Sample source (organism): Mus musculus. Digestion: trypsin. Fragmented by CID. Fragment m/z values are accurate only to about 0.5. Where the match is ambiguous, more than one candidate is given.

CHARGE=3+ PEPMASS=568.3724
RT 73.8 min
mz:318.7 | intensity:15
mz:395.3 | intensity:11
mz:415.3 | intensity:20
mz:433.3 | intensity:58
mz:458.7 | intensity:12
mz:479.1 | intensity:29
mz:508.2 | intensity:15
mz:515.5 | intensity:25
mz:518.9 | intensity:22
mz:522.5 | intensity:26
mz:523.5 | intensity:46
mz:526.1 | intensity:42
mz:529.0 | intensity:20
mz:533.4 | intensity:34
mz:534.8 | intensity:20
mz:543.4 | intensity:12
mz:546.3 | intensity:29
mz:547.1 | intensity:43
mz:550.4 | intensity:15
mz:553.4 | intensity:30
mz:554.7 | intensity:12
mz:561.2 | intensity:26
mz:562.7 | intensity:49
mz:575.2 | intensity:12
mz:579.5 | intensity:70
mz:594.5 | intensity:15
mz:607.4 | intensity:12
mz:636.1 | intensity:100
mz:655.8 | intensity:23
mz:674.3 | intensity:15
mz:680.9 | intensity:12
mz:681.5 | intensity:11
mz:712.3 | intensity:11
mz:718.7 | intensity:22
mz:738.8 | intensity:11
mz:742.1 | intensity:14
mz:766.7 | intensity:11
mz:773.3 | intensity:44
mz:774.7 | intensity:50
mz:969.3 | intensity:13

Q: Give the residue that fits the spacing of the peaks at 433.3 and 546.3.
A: The two peaks differ by 113.0; this matches leucine or isoleucine (L/I), residue mass 113.1.

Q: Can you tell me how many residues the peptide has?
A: 9 residues in total.

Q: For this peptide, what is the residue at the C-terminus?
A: K = lysine.

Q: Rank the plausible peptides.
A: [TMT6plex]-K[TMT6plex]IESLQLGK[TMT6plex]
Posterior probability: 99%

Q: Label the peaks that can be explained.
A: 415.3: y2-18 or b3^2; 433.3: y2; 458.7: b4^2; 515.5: b5^2; 546.3: y3; 562.7: parent-18^3; 579.5: b6^2; 636.1: b7^2; 674.3: y4

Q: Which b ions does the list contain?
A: b4, b5, b6 and b7.

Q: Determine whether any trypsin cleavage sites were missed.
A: The missed-cleavage count is 1, with no cut after K1.

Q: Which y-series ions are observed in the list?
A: y2, y3 and y4.

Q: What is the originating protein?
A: RAS guanyl-releasing protein 1 (Rasgrp1, Q9Z1S3), residues 773 to 781.